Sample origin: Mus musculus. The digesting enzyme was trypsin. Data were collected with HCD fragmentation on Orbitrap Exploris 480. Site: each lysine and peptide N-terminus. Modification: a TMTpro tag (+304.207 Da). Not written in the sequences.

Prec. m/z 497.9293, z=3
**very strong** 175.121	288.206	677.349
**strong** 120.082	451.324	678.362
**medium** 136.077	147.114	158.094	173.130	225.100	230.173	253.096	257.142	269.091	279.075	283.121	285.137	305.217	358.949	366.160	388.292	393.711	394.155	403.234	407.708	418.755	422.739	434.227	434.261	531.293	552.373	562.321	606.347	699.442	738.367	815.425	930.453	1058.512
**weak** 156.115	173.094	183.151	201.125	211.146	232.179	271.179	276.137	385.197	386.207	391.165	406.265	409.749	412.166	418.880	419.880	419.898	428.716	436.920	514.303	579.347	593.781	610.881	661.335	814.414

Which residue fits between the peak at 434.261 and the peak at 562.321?
The peaks are 128.060 apart, matching glutamine (Q) with residue mass 128.059.

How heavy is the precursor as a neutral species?
Multiplying (m/z − 1.00728) by 3 gives a neutral mass of 1490.766 Da.

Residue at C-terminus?
It is arginine (R).

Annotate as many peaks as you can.
immonium F: 120.08
y1-NH3: 158.09
y1: 175.12
int. DH-CO: 225.10
int. DH: 253.10
y4-H2O²⁺: 257.14
y2-NH3: 271.18
int. FQ: 276.14
int. HF: 285.14
y2: 288.21
intact tag: 305.22
y3-NH3: 386.21
int. FQD: 391.17
y3: 403.23
a1: 406.27
b4²⁺: 407.71
b1: 434.26
y4: 531.29
b2: 562.32
b7-H2O²⁺: 593.78
y5-NH3: 661.34
b3: 677.35
y5: 678.36
b4: 814.41
y6: 815.43
y7: 930.45
y8: 1058.51

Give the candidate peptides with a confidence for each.
EQDHFQDLR [very likely]

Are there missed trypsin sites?
None present.

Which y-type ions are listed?
y1, y2, y3, y4, y5, y6, y7 and y8.

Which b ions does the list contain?
b1, b2, b3 and b4.

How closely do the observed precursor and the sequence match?
Error +14.9 ppm vs. calculated m/z 497.9219.